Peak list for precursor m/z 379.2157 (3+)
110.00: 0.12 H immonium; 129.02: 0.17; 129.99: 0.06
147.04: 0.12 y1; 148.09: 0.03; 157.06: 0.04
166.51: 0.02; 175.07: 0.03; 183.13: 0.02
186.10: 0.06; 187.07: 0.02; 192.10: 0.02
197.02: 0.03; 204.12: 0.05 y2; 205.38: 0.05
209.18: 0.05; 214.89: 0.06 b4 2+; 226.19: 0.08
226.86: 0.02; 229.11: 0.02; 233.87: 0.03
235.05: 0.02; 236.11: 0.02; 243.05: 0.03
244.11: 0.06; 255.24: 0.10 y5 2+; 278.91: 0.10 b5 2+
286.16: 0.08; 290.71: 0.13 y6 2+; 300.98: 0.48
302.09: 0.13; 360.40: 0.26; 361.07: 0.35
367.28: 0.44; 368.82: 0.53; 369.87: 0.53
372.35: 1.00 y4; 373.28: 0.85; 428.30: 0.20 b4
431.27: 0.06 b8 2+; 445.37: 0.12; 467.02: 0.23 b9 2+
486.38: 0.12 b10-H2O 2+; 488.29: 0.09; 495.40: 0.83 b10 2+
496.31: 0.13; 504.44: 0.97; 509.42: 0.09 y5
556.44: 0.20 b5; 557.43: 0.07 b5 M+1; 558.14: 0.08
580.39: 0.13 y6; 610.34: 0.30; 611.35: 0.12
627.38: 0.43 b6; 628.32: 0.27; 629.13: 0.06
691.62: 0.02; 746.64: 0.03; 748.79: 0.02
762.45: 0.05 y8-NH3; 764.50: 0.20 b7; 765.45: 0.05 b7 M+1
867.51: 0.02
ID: RLSAQAHPAGK [98%]
Calculated mass: 1134.6258 Da; Mass error: -0.5 ppm; Matched intensity: 39%; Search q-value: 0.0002; Source protein: Autophagy-related protein 2 homolog A (ATG2A, Q2TAZ0); Position in protein: 401-411; Stretches of unproven order: R1-A4

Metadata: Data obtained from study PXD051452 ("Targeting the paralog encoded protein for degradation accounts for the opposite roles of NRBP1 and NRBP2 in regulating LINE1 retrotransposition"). Sample organism: Homo sapiens. Experimental condition: strain: MCF-7; material: cells; extract: immunoprecipitate, in-gel trypsin digest. The digesting enzyme was trypsin. The fragment scans are low resolution (about ±0.5 m/z).